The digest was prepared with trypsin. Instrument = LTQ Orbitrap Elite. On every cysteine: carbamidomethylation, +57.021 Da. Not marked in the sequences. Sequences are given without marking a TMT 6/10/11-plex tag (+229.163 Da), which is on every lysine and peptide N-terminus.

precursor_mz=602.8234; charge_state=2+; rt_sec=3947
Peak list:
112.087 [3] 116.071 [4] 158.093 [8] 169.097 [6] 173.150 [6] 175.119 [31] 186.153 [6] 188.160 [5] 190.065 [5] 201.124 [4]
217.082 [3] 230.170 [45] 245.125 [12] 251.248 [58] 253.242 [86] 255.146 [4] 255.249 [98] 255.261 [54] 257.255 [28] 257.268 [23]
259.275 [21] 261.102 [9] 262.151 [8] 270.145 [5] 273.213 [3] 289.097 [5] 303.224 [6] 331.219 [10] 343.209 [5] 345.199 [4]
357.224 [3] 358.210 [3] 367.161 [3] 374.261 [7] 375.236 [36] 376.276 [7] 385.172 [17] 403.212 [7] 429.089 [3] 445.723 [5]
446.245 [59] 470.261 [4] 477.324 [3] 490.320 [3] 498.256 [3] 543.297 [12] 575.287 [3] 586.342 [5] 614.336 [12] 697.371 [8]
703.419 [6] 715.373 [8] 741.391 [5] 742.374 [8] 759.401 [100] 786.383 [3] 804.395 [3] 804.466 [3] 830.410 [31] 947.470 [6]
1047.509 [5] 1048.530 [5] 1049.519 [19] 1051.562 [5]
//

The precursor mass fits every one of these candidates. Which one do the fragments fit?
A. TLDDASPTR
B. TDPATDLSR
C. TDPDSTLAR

Choose B, TDPATDLSR.

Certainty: 0.99
Annotated peaks: 112.09: imm. R-NH3, 158.09: y1-NH3+, 175.12: y1+, 230.17: whole tag, 245.13: y2-NH3+, 262.15: y2+, 270.15: int(PAT), 303.22: a1+, 331.22: b1+, 357.22: y3-H2O+, 358.21: y3-NH3+, 375.24: y3+, 385.17: int(DPAT), 446.25: b2+, 498.26: int(PATDL), 543.30: b3+, 586.34: a4+, 614.34: b4+, 697.37: b5-H2O+, 741.39: y7-H2O+, 742.37: y7-NH3+, 759.40: y7+, 830.41: b6+